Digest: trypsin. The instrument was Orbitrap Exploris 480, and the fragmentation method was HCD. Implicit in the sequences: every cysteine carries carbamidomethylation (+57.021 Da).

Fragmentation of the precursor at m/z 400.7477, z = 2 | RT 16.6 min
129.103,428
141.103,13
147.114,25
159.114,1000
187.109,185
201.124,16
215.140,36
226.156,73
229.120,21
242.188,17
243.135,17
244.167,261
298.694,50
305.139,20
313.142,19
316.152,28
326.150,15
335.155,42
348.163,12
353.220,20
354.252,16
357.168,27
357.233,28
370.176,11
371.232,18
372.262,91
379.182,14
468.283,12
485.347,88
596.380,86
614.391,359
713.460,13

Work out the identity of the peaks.
159.114 is a2; 129.103 is y1-H2O; 614.391 is y5; 244.167 is y2; 187.109 is b2; 372.262 is y3; 485.347 is y4; 596.380 is y5-H2O; 226.156 is y2-H2O; 298.694 is y5-H2O(2+); 215.140 is int. EI-CO; 316.152 is b3; 357.233 is y6(2+); 147.114 is y1; 229.120 is int. VE; 353.220 is int. EIK-H2O; 371.232 is int. EIK; 243.135 is int. EI; 242.188 is int. IK; 354.252 is y3-H2O; 201.124 is int. VE-CO; 713.460 is y6; 468.283 is int. EIKP

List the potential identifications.
1. SVEIKPK (almost certain)

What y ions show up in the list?
y1, y2, y3, y4, y5 and y6.

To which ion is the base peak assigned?
m/z 159.114 is due to a2, that is, the first 2 residues (SV), charge 1+, minus CO.

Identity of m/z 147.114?
The peak at m/z 147.114 is y1: the last residue (K), charge 1+.